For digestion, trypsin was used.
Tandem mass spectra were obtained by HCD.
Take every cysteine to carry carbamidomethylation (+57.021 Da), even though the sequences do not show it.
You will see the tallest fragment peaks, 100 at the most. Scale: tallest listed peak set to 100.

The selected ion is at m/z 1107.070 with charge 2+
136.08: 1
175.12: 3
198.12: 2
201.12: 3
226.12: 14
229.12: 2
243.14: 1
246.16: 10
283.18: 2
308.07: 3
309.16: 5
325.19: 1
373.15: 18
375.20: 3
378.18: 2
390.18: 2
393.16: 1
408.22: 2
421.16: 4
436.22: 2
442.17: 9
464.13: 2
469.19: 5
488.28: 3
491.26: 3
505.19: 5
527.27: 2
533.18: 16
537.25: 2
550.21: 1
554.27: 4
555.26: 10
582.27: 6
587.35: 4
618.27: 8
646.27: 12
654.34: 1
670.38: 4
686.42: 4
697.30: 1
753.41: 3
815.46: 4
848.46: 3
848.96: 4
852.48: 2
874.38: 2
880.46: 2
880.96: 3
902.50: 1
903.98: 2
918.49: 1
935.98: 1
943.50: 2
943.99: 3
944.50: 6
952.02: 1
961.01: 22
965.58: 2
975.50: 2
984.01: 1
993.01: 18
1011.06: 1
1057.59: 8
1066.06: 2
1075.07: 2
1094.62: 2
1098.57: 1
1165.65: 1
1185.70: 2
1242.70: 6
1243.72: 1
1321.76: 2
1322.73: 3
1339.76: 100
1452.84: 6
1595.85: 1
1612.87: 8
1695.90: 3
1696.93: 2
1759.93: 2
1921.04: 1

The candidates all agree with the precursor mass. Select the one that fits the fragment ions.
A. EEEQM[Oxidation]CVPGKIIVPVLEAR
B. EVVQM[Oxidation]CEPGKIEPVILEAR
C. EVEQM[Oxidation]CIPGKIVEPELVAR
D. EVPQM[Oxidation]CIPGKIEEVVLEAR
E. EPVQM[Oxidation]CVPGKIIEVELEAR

Candidate D, EVPQM[Oxidation]CIPGKIEEVVLEAR.

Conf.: 99%
Peaks accounted for:
| m/z | ion |
|---|---|
| 175.12 | y1 |
| 198.12 | int(PQ-CO) |
| 201.12 | a2 |
| 226.12 | int(PQ) |
| 229.12 | b2 |
| 246.16 | y2 |
| 283.18 | int(PGK) |
| 308.07 | int(M[Oxidation]C) |
| 325.19 | int(VPQ) |
| 373.15 | int(PQM[Oxidation]) |
| 375.20 | y3 |
| 421.16 | int(M[Oxidation]CI) |
| 436.22 | b4-H2O |
| 488.28 | y4 |
| 533.18 | int(PQM[Oxidation]C) |
| 587.35 | y5 |
| 646.27 | int(PQM[Oxidation]CI) |
| 654.34 | int(PGKIEE) |
| 670.38 | y12++ |
| 686.42 | y6 |
| 815.46 | y7 |
| 848.46 | y15-CH4SO++ |
| 848.96 | y15-CH4SO++ 13C |
| 874.38 | b7 |
| 880.46 | y15++ |
| 880.96 | y15++ 13C |
| 935.98 | y16-NH3++ |
| 944.50 | y8 |
| 961.01 | y17-CH4SO++ |
| 975.50 | b17-H2O++ |
| 984.01 | y17-H2O++ |
| 993.01 | y17++ |
| 1057.59 | y9 |
| 1075.07 | precursor-CH4SO++ |
| 1242.70 | y11 |
| 1322.73 | y12-NH3 |
| 1339.76 | y12 |
| 1452.84 | y13 |
| 1595.85 | y14-NH3 |
| 1612.87 | y14 |
| 1695.90 | y15-CH4SO |